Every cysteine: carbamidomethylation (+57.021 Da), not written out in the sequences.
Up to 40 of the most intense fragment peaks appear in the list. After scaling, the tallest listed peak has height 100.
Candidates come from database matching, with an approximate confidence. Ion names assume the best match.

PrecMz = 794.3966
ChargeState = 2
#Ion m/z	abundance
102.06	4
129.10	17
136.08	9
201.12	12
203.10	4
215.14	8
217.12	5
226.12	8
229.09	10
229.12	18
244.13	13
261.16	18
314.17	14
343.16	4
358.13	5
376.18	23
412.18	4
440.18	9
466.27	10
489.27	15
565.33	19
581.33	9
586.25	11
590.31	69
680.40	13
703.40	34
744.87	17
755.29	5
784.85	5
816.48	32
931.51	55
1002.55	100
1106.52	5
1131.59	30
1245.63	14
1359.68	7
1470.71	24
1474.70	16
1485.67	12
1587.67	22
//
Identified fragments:
  102.06 E immonium
  129.10 y1-H2O
  201.12 a2
  215.14 IT internal
  229.09 NN internal
  229.12 b2
  244.13 y3-NH3
  261.16 y3
  343.16 b3
  358.13 NNE internal
  376.18 y4
  440.18 b4-NH3
  489.27 y5
  586.25 b5
  590.31 y6
  703.40 y7
  755.29 b7-NH3
  816.48 y8
  931.51 y9
  1002.55 y10
  1131.59 y11
  1245.63 y12
  1359.68 y13
  1474.70 y14
Sequence: IDNNEADLITLDGGK [99%]
PTMs: none; Formula: C66H110N18O27; Precursor mass error: -0.1 ppm; Share of listed intensity explained: 75%; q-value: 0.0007; Organism: Exaiptasia diaphana; Neutral mass: 1586.779 Da; Stretches of unproven order: G13-K15

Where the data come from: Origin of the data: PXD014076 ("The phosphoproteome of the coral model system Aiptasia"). The origin of the sample is Exaiptasia diaphana. The sample: material: whole anemones; extract: TiO2 phosphopeptide enrichment after high pH fractionation. The protease used was trypsin. Note that fragments of known charge are reported as if singly charged.